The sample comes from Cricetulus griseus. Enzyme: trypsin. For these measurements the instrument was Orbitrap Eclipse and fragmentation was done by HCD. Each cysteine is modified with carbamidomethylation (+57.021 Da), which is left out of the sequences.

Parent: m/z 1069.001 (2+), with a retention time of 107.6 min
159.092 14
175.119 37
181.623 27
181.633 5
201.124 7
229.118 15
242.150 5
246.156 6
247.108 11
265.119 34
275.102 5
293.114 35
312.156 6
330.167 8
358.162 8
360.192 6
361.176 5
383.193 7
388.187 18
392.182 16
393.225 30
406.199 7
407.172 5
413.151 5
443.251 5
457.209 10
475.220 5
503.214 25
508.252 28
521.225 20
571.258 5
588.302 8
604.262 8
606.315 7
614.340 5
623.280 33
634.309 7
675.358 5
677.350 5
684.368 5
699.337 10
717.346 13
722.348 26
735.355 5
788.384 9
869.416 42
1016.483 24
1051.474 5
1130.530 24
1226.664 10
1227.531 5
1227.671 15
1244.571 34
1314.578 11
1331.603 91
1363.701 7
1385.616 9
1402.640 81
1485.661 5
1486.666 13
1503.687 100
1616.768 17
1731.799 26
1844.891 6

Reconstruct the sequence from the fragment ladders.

The 2+ precursor ion, m/z 1069.001, has neutral mass 2135.987 Da.

y series, C-terminal residue first, counted from water plus a proton (19.018):
y1 175.119: +156.101 = R
y2 246.156: +71.037 = A
y3 393.225: +147.069 = F
y4 508.252: +115.027 = D
y5 623.280: +115.028 = D
y6 722.348: +99.068 = V
y7 869.416: +147.068 = F
y8 1016.483: +147.067 = F
y9 1130.530: +114.047 = N
y10 1244.571: +114.041 = N
y11 1331.603: +87.032 = S
y12 1402.640: +71.037 = A
y13 1503.687: +101.047 = T
y14 1616.768: +113.081 = L/I
y15 1731.799: +115.031 = D
y16 1844.891: +113.092 = L/I
From the last y ion to the whole peptide (MH+): 292.10 = a gap consistent with E + Y

b ions, from the N-terminus, starting at a proton (1.007):
b2 293.114: +292.107 = a gap consistent with E + Y
b3 406.199: +113.085 = L/I
b4 521.225: +115.026 = D
b5 634.309: +113.084 = L/I
b6 735.355: +101.046 = T

From these steps alone: [292.107 Da]LDLTASNNFFVDDFAR. L = Leu or Ile.

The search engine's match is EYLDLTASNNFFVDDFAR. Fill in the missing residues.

The gap of 292.107 is EY, calculated 292.106.
The peptide's calculated mass is 2135.980 Da.

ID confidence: 0.99
Fragment assignments: {"175.119": "y1+ +R", "246.156": "y2+ +A", "393.225": "y3+ +F", "508.252": "y4+ +D", "623.280": "y5+ +D", "722.348": "y6+ +V", "869.416": "y7+ +F", "1016.483": "y8+ +F", "1130.530": "y9+ +N", "1244.571": "y10+ +N", "1331.603": "y11+ +S", "1402.640": "y12+ +A", "1503.687": "y13+ +T", "1616.768": "y14+ +L", "1731.799": "y15+ +D", "1844.891": "y16+ +L", "293.114": "b2+ +EY", "406.199": "b3+ +L", "521.225": "b4+ +D", "634.309": "b5+ +L", "735.355": "b6+ +T", "1314.578": "y11-NH3+", "1385.616": "y12-NH3+", "1486.666": "y13-NH3+", "275.102": "b2-H2O+", "388.187": "b3-H2O+", "503.214": "b4-H2O+", "717.346": "b6-H2O+", "788.384": "b7-H2O+", "265.119": "a2+", "606.315": "a5+", "201.124": "internal LD-CO", "229.118": "internal LD", "312.156": "internal DLT-H2O", "330.167": "internal DLT", "392.182": "internal YLD", "443.251": "internal LDLT"}